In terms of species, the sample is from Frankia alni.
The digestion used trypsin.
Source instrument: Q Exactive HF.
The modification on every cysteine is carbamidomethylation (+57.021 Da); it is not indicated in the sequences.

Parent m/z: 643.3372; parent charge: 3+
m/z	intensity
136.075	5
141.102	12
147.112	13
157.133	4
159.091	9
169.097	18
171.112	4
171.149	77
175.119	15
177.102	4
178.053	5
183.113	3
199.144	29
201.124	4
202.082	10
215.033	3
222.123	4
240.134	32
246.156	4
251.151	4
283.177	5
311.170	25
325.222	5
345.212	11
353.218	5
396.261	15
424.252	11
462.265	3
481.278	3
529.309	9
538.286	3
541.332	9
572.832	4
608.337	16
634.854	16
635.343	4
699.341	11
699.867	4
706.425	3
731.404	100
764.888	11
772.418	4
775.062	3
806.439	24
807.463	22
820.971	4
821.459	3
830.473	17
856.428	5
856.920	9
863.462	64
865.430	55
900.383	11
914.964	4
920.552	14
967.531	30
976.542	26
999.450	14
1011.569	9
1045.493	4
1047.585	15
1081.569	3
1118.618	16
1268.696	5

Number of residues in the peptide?
18 residues.

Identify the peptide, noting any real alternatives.
VVSNMETSLHVPTATSVR
Estimated probability: 0.99

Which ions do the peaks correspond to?
175.119 = y(1), 462.265 = y(4), 731.404 = y(7), 830.473 = y(8), 967.531 = y(9), 1268.696 = y(12), 634.854 = y(12) 2+, 764.888 = y(14) 2+, 865.430 = y(16) 2+, 914.964 = y(17) 2+, 199.144 = b(2), 856.428 = y(16)-H2O 2+, 856.920 = y(16)-NH3 2+, 171.149 = a(2), 183.113 = int(SL-H2O), 201.124 = int(SL), 202.082 = int(SN), 251.151 = int(LH)
Likely interfering peptide: APAALGPYSQAIK/2 at m/z 643.86, with 147.112 = y(1), 169.097 = b(2), 240.134 = b(3), 311.170 = b(4), 424.252 = b(5), 481.278 = b(6), 806.439 = y(7), 863.462 = y(8), 976.542 = y(9), 1047.585 = y(10), 1118.618 = y(11)